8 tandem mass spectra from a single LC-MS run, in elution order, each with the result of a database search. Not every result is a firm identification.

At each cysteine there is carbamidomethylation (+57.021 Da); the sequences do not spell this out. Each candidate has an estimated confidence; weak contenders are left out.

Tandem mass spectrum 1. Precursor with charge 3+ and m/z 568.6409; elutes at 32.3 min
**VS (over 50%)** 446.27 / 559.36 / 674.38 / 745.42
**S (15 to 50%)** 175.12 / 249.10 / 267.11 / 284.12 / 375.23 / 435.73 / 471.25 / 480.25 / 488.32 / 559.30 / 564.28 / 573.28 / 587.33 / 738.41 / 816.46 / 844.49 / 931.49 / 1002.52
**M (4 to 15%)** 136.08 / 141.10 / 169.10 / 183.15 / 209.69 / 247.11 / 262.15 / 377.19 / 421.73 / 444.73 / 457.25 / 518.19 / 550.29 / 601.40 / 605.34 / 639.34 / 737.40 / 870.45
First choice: EHKPLPADAADLALSR
Est. probability: 0.99
Modified residues: none; Mass error: +0.4 ppm; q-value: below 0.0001; Species: Cupriavidus necator; Order not fixed by the main ion series: E1-H2, K3-L5
Labelled peaks:
int PA-CO 141.10
int PA 169.10
y(1) 175.12
b(2)-H2O 249.10
y(2) 262.15
b(2) 267.11
int PAD 284.12
y(3) 375.23
b(3)-H2O 377.19
b(8)-H2O^2 435.73
b(8)^2 444.73
y(4) 446.27
b(9)-H2O^2 471.25
b(9)^2 480.25
y(11)^2 550.29
y(5) 559.36
b(11)-H2O^2 564.28
b(11)^2 573.28
b(5)-H2O 587.33
b(5) 605.34
y(6) 674.38
y(7) 745.42
y(8) 816.46
b(8)-H2O 870.45
y(9) 931.49
y(10) 1002.52

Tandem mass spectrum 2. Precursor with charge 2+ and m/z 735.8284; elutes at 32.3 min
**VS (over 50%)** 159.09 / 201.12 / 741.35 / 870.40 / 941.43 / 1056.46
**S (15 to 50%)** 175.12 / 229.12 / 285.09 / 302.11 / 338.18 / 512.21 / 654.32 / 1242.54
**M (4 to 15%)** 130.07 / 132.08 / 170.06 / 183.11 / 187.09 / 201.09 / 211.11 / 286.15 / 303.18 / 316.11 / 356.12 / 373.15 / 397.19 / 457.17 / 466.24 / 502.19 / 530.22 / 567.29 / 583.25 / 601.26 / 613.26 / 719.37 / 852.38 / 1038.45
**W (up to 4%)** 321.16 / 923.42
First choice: EVWDAESSTYQR
Est. probability: 0.99
Modified residues: none; Mass error: -0.0 ppm; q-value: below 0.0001; Species: Cupriavidus necator; Order not fixed by the main ion series: E1-V2
Labelled peaks:
imm(W) 159.09
y(1) 175.12
int AE 201.09
a(2) 201.12
b(2)-H2O 211.11
b(2) 229.12
y(2)-NH3 286.15
int WD 302.11
y(2) 303.18
int DAE 316.11
int WDA 373.15
b(3)-H2O 397.19
y(3) 466.24
int WDAE 502.19
b(4)-H2O 512.21
b(4) 530.22
y(4) 567.29
b(5)-H2O 583.25
b(5) 601.26
y(10)-NH3^2 613.26
y(5) 654.32
y(6) 741.35
y(7)-H2O 852.38
y(7) 870.40
y(8)-H2O 923.42
y(8) 941.43
y(9)-H2O 1038.45
y(9) 1056.46
y(10) 1242.54

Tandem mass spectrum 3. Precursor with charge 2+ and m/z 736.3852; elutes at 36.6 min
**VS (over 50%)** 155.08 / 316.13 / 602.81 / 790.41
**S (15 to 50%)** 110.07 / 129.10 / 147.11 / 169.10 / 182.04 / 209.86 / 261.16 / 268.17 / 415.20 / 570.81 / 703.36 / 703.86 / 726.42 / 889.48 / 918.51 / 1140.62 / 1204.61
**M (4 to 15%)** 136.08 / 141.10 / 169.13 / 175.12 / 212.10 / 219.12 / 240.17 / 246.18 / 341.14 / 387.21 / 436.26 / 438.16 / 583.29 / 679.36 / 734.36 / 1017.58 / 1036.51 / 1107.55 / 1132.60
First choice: NPGADVSVQQMVVK
Est. probability: 0.90
Modified residues: none; Mass error: +3.9 ppm; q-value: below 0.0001; Species: Cupriavidus necator; Order not fixed by the main ion series: G3-A4, S7-V12
Labelled peaks:
y(1)-H2O 129.10
y(1) 147.11
b(2) 212.10
y(2) 246.18
b(5)-NH3 438.16
y(13)^2 679.36
y(8) 918.51
y(9) 1017.58
y(10) 1132.60

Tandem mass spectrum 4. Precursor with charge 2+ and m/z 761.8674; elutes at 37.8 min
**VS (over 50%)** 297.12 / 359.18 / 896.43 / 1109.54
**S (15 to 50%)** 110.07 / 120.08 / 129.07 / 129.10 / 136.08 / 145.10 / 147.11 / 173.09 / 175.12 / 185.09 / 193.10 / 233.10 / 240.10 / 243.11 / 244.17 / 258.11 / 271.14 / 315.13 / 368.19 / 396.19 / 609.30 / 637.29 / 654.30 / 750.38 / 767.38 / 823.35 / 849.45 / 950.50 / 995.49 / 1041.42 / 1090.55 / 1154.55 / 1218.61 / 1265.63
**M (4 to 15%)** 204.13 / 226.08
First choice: unknown

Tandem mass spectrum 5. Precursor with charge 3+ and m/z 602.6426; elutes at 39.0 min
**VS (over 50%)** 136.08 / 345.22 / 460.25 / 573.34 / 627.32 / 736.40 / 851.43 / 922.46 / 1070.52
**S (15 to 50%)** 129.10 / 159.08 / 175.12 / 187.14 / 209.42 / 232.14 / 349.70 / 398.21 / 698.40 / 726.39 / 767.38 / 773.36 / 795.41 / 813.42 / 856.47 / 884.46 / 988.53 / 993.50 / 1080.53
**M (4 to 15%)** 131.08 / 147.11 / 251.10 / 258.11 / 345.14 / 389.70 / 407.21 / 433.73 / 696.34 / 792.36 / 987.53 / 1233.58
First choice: IDRGANVSAADYIDLGR
Est. probability: 0.99
Modified residues: none; Mass error: -0.4 ppm; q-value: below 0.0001; Order not fixed by the main ion series: I1-N6
Labelled peaks:
int SA-CO 131.08
imm(Y) 136.08
int SA 159.08
y(1) 175.12
y(2) 232.14
int AAD 258.11
int SAAD 345.14
y(3) 345.22
b(8)-H2O^2 398.21
b(8)^2 407.21
b(9)-H2O^2 433.73
y(4) 460.25
y(5) 573.34
b(6) 627.32
a(7) 698.40
b(7) 726.39
y(6) 736.40
b(8)-H2O 795.41
b(8) 813.42
y(7) 851.43
a(9) 856.47
b(9) 884.46
y(8) 922.46
y(9) 993.50
b(11) 1070.52
y(10) 1080.53
b(12) 1233.58

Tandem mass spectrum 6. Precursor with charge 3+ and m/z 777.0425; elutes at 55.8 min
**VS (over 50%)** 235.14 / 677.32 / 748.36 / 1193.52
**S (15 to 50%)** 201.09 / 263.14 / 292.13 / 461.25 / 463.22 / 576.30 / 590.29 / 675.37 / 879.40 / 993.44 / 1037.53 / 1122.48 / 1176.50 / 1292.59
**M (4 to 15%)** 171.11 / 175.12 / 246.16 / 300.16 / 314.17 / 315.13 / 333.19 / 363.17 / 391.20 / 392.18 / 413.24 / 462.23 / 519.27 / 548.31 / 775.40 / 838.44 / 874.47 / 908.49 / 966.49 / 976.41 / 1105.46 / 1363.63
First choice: YVEALVYQAVAENMASEQSAR
Est. probability: 0.99
Modified residues: none; Mass error: +0.0 ppm; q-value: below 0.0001; Species: Cupriavidus necator; Order not fixed by the main ion series: Y1-V2
Labelled peaks:
int AV 171.11
y(1) 175.12
int EA 201.09
a(2) 235.14
y(2) 246.16
b(2) 263.14
int YQ 292.13
int VEA 300.16
int EAL 314.17
int AEN 315.13
y(3) 333.19
int YQA 363.17
int VYQ 391.20
b(3) 392.18
int VEAL 413.24
y(4) 461.25
int VYQA 462.23
b(4) 463.22
a(5) 548.31
b(5) 576.30
y(5) 590.29
b(6) 675.37
y(6) 677.32
y(7) 748.36
b(7) 838.44
y(8) 879.40
b(8) 966.49
y(9)-NH3 976.41
y(9) 993.44
b(9) 1037.53
y(10)-NH3 1105.46
y(10) 1122.48
y(11)-NH3 1176.50
y(11) 1193.52
y(12) 1292.59
y(13) 1363.63

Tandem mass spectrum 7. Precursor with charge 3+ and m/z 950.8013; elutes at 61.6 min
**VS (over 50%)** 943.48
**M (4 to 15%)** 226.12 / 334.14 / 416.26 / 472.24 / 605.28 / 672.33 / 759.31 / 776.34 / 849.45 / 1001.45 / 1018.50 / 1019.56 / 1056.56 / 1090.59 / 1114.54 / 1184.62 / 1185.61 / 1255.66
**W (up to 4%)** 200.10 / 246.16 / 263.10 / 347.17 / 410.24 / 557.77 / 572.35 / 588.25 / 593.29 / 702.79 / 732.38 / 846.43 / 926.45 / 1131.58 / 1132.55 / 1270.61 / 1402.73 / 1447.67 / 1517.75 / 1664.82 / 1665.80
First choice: unidentified

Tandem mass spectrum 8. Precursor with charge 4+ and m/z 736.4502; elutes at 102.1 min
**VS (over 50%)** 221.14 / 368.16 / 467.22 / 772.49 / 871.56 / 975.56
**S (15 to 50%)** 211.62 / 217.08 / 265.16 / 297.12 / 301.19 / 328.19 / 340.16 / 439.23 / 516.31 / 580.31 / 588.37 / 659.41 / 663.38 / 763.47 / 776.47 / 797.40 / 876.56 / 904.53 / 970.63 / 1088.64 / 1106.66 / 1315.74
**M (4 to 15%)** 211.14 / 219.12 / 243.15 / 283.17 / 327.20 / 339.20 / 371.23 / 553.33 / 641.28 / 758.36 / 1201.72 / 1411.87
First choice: no confident match

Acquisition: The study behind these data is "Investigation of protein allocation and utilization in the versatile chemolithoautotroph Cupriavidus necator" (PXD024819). In terms of species, the sample is from Cupriavidus necator H16. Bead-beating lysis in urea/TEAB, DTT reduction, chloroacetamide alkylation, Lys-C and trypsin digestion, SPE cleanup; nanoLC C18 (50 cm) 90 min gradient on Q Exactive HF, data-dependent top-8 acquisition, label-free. Sample details: strain: H16 (DSM 428); genome: GCA_000009285.2; material: whole cells; setting: chemostat steady state; medium: minimal medium, ammonium limitation (fructose carbon source); dilution rate: 0.20 per hour. The enzyme used for digestion was trypsin. Recorded with HCD fragmentation (instrument: Q Exactive HF).